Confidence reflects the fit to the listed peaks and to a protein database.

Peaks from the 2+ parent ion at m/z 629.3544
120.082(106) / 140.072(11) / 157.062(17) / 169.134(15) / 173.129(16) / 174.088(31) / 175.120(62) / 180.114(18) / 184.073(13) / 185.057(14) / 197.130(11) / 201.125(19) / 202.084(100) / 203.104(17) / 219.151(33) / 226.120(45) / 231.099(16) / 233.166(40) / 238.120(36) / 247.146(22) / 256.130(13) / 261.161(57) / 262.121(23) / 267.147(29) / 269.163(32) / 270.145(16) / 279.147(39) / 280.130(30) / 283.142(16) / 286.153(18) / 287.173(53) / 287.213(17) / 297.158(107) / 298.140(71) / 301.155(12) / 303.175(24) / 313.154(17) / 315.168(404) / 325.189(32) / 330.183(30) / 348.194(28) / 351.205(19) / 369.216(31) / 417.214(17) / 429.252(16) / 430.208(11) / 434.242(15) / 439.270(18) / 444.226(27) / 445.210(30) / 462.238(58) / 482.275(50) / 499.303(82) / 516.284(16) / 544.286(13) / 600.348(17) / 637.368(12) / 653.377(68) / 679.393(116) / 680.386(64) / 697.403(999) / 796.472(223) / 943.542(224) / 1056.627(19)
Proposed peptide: NSLFVPTPVQR
Reliability: 99%
Precursor error: +5.2 ppm
Observed mass: 1256.694 Da
Residues whose order the peaks leave open: N1-S2, P8-Q10
What each peak is: 175.120: y1 +R, 499.303: y4 +PVQ, 600.348: y5 +T, 697.403: y6 +P, 796.472: y7 +V, 943.542: y8 +F, 1056.627: y9 +L, 202.084: b2 +NS, 315.168: b3 +L, 462.238: b4 +F, 286.153: y2-NH3, 482.275: y4-NH3, 679.393: y6-H2O, 184.073: b2-H2O, 185.057: b2-NH3, 297.158: b3-H2O, 298.140: b3-NH3, 444.226: b4-H2O, 445.210: b4-NH3, 174.088: a2, 287.173: a3, 434.242: a4, 169.134: VP-CO internal, 173.129: SL-CO internal, 197.130: VP internal, 201.125: SL internal, 219.151: FV-CO internal, 233.166: LF-CO internal, 247.146: FV internal, 261.161: LF internal, 325.189: PVQ internal, 330.183: SLF-H2O internal, 348.194: SLF internal, 120.082: imm(F)

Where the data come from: The sample comes from Homo sapiens. Frag. method: HCD.